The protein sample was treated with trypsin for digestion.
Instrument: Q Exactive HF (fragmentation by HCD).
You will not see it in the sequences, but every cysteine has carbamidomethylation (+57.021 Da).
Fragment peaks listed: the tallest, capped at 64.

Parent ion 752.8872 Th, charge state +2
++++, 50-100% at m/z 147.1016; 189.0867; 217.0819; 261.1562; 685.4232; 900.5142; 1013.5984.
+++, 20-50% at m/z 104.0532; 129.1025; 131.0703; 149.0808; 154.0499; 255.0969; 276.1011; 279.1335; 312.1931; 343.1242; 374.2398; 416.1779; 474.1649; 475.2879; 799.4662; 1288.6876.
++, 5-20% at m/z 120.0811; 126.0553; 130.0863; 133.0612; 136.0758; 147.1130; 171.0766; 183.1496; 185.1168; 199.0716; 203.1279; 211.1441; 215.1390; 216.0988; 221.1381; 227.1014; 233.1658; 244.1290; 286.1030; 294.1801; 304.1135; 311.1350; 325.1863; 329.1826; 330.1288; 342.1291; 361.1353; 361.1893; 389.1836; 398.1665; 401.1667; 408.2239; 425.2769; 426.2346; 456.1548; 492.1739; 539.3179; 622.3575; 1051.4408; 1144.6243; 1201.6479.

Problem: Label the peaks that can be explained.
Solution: 147.1130 [y1], 261.1562 [y2], 374.2398 [y3], 475.2879 [y4], 685.4232 [y6], 799.4662 [y7], 900.5142 [y8], 1013.5984 [y9], 1288.6876 [y12], 217.0819 [b2], 304.1135 [b3], 361.1353 [b4], 492.1739 [b5], 129.1025 [y1-H2O], 130.0863 [y1-NH3], 244.1290 [y2-NH3], 199.0716 [b2-H2O], 286.1030 [b3-H2O], 343.1242 [b4-H2O], 474.1649 [b5-H2O], 189.0867 [a2], 183.1496 [int(PI-CO)], 211.1441 [int(PI)], 215.1390 [int(IT)], 216.0988 [int(TN)], 276.1011 [int(SGM)], 294.1801 [int(PIT-H2O)], 312.1931 [int(PIT)], 325.1863 [int(NPI)], 329.1826 [int(ITN)], 389.1836 [int(SGMI)], 425.2769 [int(PITL)], 426.2346 [int(ITNP)], 539.3179 [int(PITLN)], 104.0532 [Imm-M]

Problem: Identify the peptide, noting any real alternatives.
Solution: SESGMITNPITLNK
Posterior probability: 99%
Other contenders: none in contention

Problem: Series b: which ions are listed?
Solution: b2, b3, b4 and b5.

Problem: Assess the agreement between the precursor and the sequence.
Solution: m/z calculated: 752.8874. Resulting error: -0.3 ppm.